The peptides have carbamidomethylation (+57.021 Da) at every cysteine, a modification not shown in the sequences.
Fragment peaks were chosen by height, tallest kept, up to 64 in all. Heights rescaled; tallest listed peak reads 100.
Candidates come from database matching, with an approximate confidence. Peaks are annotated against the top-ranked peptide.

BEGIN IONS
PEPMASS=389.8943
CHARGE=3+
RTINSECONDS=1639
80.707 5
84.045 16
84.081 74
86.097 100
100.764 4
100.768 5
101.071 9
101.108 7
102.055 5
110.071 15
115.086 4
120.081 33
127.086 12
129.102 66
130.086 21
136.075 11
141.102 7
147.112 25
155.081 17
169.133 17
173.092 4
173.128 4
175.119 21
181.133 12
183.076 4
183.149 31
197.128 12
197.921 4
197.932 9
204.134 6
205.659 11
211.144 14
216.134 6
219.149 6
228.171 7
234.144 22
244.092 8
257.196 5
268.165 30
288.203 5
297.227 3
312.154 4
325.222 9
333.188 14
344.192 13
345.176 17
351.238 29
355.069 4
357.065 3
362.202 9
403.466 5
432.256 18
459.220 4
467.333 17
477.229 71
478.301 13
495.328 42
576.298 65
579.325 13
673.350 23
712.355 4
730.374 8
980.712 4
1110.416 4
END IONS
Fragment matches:
147.112: y1 +K
234.144: y2 +S
362.202: y3 +Q
477.229: y4 +D
576.298: y5 +V
673.350: y6 +P
730.374: y7 +G
228.171: b2 +KV
325.222: b3 +P
495.328: b5 +IG
129.102: y1-H2O
130.086: y1-NH3
216.134: y2-H2O
344.192: y3-H2O
345.176: y3-NH3
173.092: y3-NH3^2
459.220: y4-H2O
712.355: y7-H2O
211.144: b2-NH3
478.301: b5-NH3
101.108: a1
297.227: a3
467.333: a5
127.086: GP-CO internal
155.081: GP internal
169.133: VP-CO internal
197.128: VP internal
244.092: DQ internal
268.165: PIG internal
312.154: PVD internal
84.045: imm. Q-NH3
84.081: imm. K-NH3
86.097: imm. L/I
101.071: imm. Q
Suggested sequence: KVPIGPVDQSK 0.99
Modifications: none
Elemental formula: C52H90N14O16
Precursor error: -4.1 ppm
Matched intensity: 72%
Cleavages seen: 9 of 10
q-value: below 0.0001
Species: Schistosoma mansoni
Observed mass: 1166.661 Da
Order not shown by the fragments: K1-V2

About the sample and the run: Biological source: Schistosoma mansoni. Recorded for this sample: material: esophageal fragment of adult worm; time: adult, 45 days after mouse infection. enzyme=trypsin. Run on Q Exactive HF.